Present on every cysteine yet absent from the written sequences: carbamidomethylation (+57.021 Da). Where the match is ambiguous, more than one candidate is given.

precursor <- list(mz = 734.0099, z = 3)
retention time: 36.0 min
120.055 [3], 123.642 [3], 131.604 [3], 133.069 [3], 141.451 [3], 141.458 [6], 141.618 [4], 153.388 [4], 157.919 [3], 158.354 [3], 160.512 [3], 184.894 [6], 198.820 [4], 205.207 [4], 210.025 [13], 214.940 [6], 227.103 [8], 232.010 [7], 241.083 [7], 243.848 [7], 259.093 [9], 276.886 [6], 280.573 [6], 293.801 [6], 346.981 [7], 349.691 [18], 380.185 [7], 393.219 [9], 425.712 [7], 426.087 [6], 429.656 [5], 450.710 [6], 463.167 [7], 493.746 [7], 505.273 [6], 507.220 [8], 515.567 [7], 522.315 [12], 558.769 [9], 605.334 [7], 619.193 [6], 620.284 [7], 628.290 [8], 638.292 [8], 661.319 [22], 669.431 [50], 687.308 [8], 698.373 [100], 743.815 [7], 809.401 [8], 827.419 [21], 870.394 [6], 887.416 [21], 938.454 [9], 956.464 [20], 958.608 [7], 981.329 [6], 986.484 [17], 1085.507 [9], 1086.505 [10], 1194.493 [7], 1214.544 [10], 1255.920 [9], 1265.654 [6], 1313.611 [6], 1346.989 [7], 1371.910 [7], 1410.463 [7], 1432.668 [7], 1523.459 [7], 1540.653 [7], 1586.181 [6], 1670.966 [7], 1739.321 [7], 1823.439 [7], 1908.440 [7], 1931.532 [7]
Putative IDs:
1. STKNETPEVEEEEPPEEVK [90%]
PTMs: none
Chemical formula: C92H146N22O40
Calculated mass: 2199.0067 Da
Cleavages seen: 7 of 18
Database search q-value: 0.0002
Source protein: Sec-independent protein translocase protein TatC (tatC, A0A916KNM0)
Protein positions: 2-20
Residues the ladder does not order: S1-T6, P7-E8, P14-K19
Identified fragments: y6 = 698.373 | y6^2 = 349.691 | y7 = 827.419 | y8 = 956.464 | y9 = 1085.507 | y10 = 1214.544 | y11 = 1313.611 | b6 = 661.319 | b8 = 887.416 | b9 = 986.484 | b9^2 = 493.746 | b12^2 = 687.308 | y7-H2O = 809.401 | y8-H2O = 938.454 | b8-NH3 = 870.394 | y9 iso1 = 1086.505

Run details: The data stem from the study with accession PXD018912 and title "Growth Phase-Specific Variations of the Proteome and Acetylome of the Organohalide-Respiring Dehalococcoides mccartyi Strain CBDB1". Taxonomy: Dehalococcoides mccartyi CBDB1. The study examines how the proteome and the lysine acetylome of the organohalide-respiring bacterium Dehalococcoides mccartyi strain CBDB1 change across growth phases when it grows on 1,2,3-trichlorobenzene. Triplicate cultures were harvested in exponential and stationary phase. A second experiment also covered the inoculum and a control culture without electron acceptor, alongside transcript quantification of reductive dehalogenase genes. Sample details: strain: CBDB1; material: cells; medium: carbonate-buffered synthetic medium with acetate, hydrogen and 1,2,3-trichlorobenzene. Protease used: trypsin.